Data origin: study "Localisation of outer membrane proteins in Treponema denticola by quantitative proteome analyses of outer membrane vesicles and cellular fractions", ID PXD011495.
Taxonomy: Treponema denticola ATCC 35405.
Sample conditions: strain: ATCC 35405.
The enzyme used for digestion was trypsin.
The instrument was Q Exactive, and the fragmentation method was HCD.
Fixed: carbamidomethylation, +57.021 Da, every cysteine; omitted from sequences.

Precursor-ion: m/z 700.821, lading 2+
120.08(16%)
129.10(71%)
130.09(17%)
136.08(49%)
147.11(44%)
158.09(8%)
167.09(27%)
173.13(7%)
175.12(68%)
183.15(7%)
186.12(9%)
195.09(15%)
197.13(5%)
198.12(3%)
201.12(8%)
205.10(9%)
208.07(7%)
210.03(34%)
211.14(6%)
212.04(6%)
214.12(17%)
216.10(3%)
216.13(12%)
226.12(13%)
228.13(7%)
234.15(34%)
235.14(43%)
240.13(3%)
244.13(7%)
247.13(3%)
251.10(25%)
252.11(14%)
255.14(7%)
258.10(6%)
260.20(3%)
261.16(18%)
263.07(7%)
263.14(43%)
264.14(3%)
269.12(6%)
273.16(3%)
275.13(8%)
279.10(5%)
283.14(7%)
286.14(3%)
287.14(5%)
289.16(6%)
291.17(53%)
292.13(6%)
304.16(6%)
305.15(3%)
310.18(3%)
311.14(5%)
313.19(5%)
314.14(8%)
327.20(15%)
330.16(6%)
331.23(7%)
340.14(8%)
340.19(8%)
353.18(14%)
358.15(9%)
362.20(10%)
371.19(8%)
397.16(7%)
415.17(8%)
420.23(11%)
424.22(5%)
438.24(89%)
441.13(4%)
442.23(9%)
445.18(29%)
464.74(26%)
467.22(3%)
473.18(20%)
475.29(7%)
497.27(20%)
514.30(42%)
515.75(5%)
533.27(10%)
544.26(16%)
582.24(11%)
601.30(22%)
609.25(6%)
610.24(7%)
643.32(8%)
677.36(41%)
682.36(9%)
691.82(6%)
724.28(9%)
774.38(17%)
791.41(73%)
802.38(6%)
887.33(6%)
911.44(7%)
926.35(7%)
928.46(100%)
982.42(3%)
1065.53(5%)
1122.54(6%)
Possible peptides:
  DYGHHNYPLER: near certain, 99%
Chemical formula: C62H85N19O19
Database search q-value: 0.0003
Observed mass: 1399.627 Da
Ions assigned:
| m/z | ion |
|---|---|
| 928.46 | y7 |
| 791.41 | y6 |
| 175.12 | y1 |
| 136.08 | immonium Y |
| 514.30 | y4 |
| 677.36 | y5 |
| 445.18 | a4 |
| 464.74 | y7^2+ |
| 251.10 | a2 |
| 497.27 | y4-NH3 |
| 473.18 | b4 |
| 774.38 | y6-NH3 |
| 582.24 | a5 |
| 533.27 | y8^2+ |
| 358.15 | internal YGH |
| 724.28 | b6 |
| 415.17 | internal HNY |
| 340.19 | internal PLE |
| 158.09 | y1-NH3 |
| 610.24 | b5 |
| 911.44 | y7-NH3 |
| 691.82 | parent-H2O^2+ |
| 304.16 | y2 |
| 1122.54 | y9 |
| 287.14 | y2-NH3 |
| 1065.53 | y8 |
| 279.10 | b2 |